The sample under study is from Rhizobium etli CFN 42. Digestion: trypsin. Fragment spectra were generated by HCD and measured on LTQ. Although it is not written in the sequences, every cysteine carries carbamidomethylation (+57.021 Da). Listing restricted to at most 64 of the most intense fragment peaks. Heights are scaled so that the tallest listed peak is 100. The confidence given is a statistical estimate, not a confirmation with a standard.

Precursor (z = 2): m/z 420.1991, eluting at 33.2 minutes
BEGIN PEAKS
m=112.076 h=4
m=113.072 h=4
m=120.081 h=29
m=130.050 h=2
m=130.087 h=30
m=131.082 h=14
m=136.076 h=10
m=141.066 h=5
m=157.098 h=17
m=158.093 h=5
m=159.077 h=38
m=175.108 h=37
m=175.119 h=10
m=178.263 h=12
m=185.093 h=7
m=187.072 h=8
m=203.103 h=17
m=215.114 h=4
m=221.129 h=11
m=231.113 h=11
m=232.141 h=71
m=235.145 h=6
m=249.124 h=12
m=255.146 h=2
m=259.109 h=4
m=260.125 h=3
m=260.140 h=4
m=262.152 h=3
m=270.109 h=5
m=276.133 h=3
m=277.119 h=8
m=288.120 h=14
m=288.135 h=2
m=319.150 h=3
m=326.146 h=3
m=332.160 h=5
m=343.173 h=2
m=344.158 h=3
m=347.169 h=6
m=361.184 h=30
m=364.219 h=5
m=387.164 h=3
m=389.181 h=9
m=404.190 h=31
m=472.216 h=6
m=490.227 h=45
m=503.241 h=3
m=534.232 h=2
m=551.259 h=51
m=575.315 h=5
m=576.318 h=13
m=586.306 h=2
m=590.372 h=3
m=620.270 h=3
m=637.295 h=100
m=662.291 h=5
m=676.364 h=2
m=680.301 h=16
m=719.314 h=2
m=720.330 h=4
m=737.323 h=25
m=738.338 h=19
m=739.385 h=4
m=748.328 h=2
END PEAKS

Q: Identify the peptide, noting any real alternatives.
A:
1. TTFEEGR - near certain, 99%

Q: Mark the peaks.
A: imm(F) at 120.081; y1-NH3 at 158.093; a2 at 175.108; y1 at 175.119; b2-H2O at 185.093; internal EG at 187.072; b2 at 203.103; y2-NH3 at 215.114; internal TF-CO at 221.129; internal TF-H2O at 231.113; y2 at 232.141; internal TF at 249.124; internal FE-H2O at 259.109; internal FE at 277.119; y5^2 at 319.150; b3-H2O at 332.160; y3-H2O at 343.173; y3-NH3 at 344.158; y3 at 361.184; y4-H2O at 472.216; y4 at 490.227; y5-NH3 at 620.270; y5 at 637.295; y6-H2O at 720.330; y6 at 738.338
Probable second peptide in the scan: TGEFGDGR [z=2] - b2 at 159.077; b3 at 288.120; y3 at 347.169; y4 at 404.190; y5 at 551.259; y6 at 680.301; y7 at 737.323